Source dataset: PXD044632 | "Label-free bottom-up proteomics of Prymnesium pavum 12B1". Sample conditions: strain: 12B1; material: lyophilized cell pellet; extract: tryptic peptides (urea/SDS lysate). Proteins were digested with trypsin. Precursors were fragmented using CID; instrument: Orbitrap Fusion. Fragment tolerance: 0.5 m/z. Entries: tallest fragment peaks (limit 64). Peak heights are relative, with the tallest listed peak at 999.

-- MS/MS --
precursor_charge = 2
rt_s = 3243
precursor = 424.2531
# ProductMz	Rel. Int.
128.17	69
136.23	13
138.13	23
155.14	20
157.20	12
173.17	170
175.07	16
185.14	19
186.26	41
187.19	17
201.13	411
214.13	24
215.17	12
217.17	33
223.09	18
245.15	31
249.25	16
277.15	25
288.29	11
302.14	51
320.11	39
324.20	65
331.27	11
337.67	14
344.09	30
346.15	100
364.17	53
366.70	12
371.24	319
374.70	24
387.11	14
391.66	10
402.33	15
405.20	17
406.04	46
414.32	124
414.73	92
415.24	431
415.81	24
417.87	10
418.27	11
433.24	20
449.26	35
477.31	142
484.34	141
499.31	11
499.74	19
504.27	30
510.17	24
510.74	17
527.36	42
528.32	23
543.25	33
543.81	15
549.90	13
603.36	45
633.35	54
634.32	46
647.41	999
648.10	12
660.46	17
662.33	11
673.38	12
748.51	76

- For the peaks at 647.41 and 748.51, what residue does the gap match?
  The gap equals 101.10 and corresponds to threonine (T), which has a residue mass of 101.05.

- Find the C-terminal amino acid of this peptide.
  It is arginine (R).

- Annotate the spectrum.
  371.24: y3 +PVR
484.34: y4 +L
647.41: y5 +Y
324.20: y5++
748.51: y6 +T
374.70: y6++
201.13: b2 +VT
364.17: b3 +Y
477.31: b4 +L
346.15: b3-H2O
173.17: a2
449.26: a4
415.24: parent-H2O++

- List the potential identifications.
  VTYLPVR
Confidence: 95%

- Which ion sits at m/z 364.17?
  At m/z 364.17 the ion is b3, which denotes the first 3 residues (VTY), charge 1+.

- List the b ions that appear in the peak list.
  b2, b3 and b4.

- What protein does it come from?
  cysteine desulfurase (AB1Y20_008632, A0AB34IS35), residues 179 to 185.

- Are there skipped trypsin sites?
  None.